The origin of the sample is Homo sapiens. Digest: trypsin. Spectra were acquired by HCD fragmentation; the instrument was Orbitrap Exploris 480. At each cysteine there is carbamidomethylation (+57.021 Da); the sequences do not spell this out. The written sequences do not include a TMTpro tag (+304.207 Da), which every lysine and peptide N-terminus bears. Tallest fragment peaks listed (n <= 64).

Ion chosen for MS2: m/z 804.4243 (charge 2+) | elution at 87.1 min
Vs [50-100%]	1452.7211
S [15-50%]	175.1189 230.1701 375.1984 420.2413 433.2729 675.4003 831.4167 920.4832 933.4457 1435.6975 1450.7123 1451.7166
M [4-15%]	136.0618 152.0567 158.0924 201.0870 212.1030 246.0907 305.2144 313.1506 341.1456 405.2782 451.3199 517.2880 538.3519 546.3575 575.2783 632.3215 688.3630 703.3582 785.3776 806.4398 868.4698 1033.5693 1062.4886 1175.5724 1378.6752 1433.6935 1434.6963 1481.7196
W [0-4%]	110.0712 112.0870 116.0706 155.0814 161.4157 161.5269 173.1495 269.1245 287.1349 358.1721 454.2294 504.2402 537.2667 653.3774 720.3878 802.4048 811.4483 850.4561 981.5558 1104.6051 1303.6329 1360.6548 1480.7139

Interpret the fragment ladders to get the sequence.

The neutral mass is 1606.834 Da for the 2+ precursor at m/z 804.4243.

The y series is read from the C-terminus and starts from water plus a proton (19.018):
y1 175.1189: +156.1011 = R
y3 375.1984: +200.0795 = a gap consistent with A + E
y4 504.2402: +129.0418 = E
y5 575.2783: +71.0381 = A
y6 688.3630: +113.0847 = L/I
y7 802.4048: +114.0418 = N
y8 933.4457: +131.0409 = M
y9 1062.4886: +129.0429 = E
y10 1175.5724: +113.0838 = L/I
Going from the last y ion to the whole peptide (MH+): 432.27 = Q with the terminal +304.21

Start at 1.007 (a proton) and follow the b series from the N-terminus:
b1 433.2729: +432.2656 = Q with the terminal +304.21
b2 546.3575: +113.0846 = L/I
b3 675.4003: +129.0428 = E
b4 806.4398: +131.0395 = M
b5 920.4832: +114.0434 = N
b6 1033.5693: +113.0861 = L/I
b7 1104.6051: +71.0358 = A

Putting the steps together: QLEMNLAE[200.0795]R. This is not a full sequence. L = Leu or Ile.

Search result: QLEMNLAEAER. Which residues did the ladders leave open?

AE accounts for the 200.0795 gap (calc. 200.080).
Total: 1606.831 Da calculated, 1606.834 Da from the precursor.

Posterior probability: 99%
Annotation: 175.1189 (y1); 375.1984 (y3); 504.2402 (y4); 575.2783 (y5); 688.3630 (y6); 802.4048 (y7); 933.4457 (y8); 1062.4886 (y9); 1175.5724 (y10); 433.2729 (b1); 546.3575 (b2); 675.4003 (b3); 806.4398 (b4); 920.4832 (b5); 1033.5693 (b6); 1104.6051 (b7); 158.0924 (y1-NH3); 287.1349 (y2-NH3); 358.1721 (y3-NH3); 785.3776 (y7-NH3); 405.2782 (a1); 112.0870 (imm(R-NH3)); 305.2144 (whole tag)